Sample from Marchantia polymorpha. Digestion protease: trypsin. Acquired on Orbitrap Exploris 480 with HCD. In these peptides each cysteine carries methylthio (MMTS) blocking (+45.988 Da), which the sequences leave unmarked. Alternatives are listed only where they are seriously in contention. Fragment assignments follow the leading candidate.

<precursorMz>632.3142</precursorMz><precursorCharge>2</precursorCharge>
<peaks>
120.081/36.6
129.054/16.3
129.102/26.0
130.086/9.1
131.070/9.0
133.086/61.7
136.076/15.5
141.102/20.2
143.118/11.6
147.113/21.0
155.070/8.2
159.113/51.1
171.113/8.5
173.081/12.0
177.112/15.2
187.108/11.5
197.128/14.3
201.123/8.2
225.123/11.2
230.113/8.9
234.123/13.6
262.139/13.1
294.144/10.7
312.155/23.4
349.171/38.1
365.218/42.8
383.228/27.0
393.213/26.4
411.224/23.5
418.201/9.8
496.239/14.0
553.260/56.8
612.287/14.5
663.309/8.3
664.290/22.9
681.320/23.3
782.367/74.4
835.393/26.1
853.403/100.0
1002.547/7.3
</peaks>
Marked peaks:
120.081 immonium F
129.102 y1-H2O
130.086 y1-NH3
143.118 int(VA-CO)
147.113 y1
159.113 int(SV-CO)
171.113 int(VA)
187.108 int(SV)
197.128 a2
201.123 int(LS)
225.123 b2
230.113 int(TQ)
262.139 y2
294.144 b3-H2O
312.155 b3
349.171 y3
383.228 a4
393.213 b4-H2O
411.224 b4
418.201 y8-H2O++
496.239 y4
553.260 y5
663.309 y6-H2O
664.290 y6-NH3
681.320 y6
782.367 y7
835.393 y8-H2O
853.403 y8
Candidates, best first: {"[Gln->pyro-Glu]-QLSVATQGFSDK": "almost certain"}
Elemental formula: C55H86N14O20
Error: -0.3 ppm
Explained intensity: 75%
Bonds covered: 10 of 11
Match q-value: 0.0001
Measured neutral mass: 1262.614 Da